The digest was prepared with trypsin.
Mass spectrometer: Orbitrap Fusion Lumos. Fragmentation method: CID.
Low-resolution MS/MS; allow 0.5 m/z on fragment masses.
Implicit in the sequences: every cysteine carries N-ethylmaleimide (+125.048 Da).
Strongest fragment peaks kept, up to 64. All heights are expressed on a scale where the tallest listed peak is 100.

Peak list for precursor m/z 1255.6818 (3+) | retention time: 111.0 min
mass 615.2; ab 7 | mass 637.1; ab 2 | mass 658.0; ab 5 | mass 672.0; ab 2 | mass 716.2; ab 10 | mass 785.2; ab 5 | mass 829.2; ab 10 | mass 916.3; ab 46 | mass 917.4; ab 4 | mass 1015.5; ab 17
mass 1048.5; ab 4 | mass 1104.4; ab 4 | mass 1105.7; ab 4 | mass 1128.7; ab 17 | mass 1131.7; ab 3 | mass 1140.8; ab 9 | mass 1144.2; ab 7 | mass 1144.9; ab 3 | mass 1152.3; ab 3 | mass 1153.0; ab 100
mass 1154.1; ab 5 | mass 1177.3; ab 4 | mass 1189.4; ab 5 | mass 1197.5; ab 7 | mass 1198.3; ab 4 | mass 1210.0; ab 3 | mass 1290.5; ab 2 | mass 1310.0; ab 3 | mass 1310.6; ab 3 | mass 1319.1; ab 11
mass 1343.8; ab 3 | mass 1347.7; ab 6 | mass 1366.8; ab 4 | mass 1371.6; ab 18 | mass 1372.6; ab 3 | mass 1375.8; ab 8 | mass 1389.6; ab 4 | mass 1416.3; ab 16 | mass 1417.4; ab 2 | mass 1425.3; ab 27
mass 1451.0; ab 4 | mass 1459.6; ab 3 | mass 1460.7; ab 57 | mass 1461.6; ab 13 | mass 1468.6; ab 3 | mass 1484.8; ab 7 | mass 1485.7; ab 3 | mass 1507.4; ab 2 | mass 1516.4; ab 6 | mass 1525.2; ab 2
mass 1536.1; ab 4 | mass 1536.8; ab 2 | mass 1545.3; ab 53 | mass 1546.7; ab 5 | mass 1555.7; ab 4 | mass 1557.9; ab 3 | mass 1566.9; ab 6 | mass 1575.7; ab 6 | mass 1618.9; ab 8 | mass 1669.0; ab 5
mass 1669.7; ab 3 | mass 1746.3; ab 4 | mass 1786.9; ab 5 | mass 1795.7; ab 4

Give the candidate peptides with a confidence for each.
ITVNTFPPQVHLLPPPSEELALNELVSLTCLVR
Match confidence: high

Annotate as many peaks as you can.
y4 615.2 | y5 716.2 | y6 829.2 | y7 916.3 | y7 M+1 917.4 | y8 1015.5 | y19(2+) 1104.4 | b20(2+) 1105.7 | y9 1128.7 | b21(2+) 1140.8 | y20(2+) 1153.0 | b22(2+) 1197.5 | b24(2+) 1319.1 | b12 1347.7 | y11 1371.6 | y11 M+1 1372.6 | b26-H2O(2+) 1416.3 | b26(2+) 1425.3 | b13 1460.7 | b13 M+1 1461.6 | y12 1484.8 | y12 M+1 1485.7 | b28(2+) 1525.2 | y27(2+) 1545.3 | y13 1555.7 | b14 1557.9 | b29(2+) 1575.7 | y28(2+) 1618.9 | b31(2+) 1746.3 | b32-H2O(2+) 1786.9

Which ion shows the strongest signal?
mz=1153.0; ion=y20(2+); description=the last 20 residues (PPPSEELALNELVSLTCLVR), charge 2+